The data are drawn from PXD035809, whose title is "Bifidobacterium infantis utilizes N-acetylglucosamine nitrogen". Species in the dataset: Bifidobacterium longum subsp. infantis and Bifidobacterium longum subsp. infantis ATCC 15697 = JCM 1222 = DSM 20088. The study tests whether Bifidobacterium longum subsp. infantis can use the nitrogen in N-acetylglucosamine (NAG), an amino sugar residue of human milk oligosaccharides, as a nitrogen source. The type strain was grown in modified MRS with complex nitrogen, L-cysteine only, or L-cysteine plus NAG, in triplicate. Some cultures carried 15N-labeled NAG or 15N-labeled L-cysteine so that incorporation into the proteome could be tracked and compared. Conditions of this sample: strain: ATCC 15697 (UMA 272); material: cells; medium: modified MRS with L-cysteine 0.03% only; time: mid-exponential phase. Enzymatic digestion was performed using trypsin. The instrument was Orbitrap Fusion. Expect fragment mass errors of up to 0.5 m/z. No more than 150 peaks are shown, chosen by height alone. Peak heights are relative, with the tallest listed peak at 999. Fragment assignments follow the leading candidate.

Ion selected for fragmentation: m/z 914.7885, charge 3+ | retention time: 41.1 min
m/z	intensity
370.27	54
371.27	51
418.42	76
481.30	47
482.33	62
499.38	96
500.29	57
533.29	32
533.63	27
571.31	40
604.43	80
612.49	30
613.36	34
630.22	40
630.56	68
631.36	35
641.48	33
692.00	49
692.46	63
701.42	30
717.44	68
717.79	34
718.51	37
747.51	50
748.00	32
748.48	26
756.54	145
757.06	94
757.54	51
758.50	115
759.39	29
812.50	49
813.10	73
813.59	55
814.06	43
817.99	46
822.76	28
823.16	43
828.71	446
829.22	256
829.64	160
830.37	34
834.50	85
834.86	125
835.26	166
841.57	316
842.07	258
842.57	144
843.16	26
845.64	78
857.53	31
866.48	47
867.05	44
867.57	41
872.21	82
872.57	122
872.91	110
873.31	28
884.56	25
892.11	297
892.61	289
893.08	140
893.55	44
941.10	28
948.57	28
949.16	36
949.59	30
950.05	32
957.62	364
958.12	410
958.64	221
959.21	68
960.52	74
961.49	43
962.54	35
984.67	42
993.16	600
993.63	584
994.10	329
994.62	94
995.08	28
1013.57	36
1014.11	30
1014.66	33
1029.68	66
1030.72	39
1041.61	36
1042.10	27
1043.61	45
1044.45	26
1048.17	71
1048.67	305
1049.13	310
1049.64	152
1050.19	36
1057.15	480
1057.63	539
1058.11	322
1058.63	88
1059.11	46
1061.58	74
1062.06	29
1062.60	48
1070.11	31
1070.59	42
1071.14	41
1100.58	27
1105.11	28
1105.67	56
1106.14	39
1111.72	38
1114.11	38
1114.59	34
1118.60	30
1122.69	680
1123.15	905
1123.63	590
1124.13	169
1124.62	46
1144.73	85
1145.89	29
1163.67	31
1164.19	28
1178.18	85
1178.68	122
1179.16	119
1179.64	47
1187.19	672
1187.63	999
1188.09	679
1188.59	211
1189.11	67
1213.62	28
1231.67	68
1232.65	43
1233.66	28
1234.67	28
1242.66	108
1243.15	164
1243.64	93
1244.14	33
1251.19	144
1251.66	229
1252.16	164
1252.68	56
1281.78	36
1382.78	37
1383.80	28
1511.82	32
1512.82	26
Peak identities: 418.42 is y4, 533.29 is y5, 604.43 is y6, 717.44 is y7, 1029.68 is y10, 1144.73 is y11, 1281.78 is y12, 1382.78 is y13, 1511.82 is y14, 756.54 is y14^2, 841.57 is y16^2, 892.11 is y17^2, 957.62 is y18^2, 993.16 is y19^2, 1057.15 is y20^2, 1122.69 is y21^2, 1187.19 is y22^2, 1251.19 is y23^2, 834.50 is y23^3, 872.21 is y24^3, 370.27 is b4, 499.38 is b5, 630.22 is b6, 758.50 is b7, 829.22 is b8, 960.52 is b9, 1118.60 is b11, 1231.67 is b12, 1178.18 is y22-H2O^2, 759.39 is b7 iso1, 961.49 is b9 iso1, 1030.72 is y10 iso1, 1145.89 is y11 iso1, 1232.65 is b12 iso1, 1383.80 is y13 iso1, 1512.82 is y14 iso1
First choice: AGLQEMQAMTGIETHDIAQLADALSK - high
Modified residues: none | Formula: C115H192N32O41S2 | Precursor mass error: +2.6 ppm | Share of listed intensity explained: 29% | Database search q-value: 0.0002 | Organism: Bifidobacterium longum | Neutral mass: 2741.344 Da | Order taken from the database: A1-G2, I17-Q19, A23-K26